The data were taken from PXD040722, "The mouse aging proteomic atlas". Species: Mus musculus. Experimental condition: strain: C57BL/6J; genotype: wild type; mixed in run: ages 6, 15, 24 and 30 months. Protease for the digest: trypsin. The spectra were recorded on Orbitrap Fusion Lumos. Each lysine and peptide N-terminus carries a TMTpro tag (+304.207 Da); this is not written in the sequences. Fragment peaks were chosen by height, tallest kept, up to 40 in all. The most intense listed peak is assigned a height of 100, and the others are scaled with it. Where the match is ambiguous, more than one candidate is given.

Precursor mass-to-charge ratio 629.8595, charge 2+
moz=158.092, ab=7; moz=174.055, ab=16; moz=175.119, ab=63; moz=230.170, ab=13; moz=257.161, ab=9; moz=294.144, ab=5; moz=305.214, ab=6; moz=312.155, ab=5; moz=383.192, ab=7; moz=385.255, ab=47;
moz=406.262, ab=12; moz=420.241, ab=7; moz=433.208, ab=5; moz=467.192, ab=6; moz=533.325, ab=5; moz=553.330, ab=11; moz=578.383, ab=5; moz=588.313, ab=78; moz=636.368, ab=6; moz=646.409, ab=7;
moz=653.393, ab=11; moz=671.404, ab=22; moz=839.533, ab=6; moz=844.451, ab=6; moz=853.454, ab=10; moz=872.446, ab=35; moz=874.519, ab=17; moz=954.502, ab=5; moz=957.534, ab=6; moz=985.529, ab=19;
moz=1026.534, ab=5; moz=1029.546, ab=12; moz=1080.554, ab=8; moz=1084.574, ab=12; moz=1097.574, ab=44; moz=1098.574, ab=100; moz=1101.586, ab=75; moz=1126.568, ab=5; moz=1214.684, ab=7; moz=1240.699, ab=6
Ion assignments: 175.119 = y1+ +R; 853.454 = y6+; 406.262 = b1+ +T; 553.330 = b2+ +F; 872.446 = b4+ +TW(diox); 985.529 = b5+ +L; 158.092 = y1-NH3+; 257.161 = y2-NH3+; 588.313 = y4-NH3+; 636.368 = b3-H2O+; 844.451 = a4+; 957.534 = a5+; 433.208 = int(TW(diox)L); 467.192 = int(FTW(diox)); 305.214 = tag ion
Potential peptides:
1. TFTW(diox)LVR, probable, 90%
Precursor mass error: +0.2 ppm
Matched intensity: 38%
Cleavages seen: 5 of 6
Protein match: Unconventional myosin-Ic (Myo1c, Q9WTI7)
Position in protein: 389-395
Taxon: Mus musculus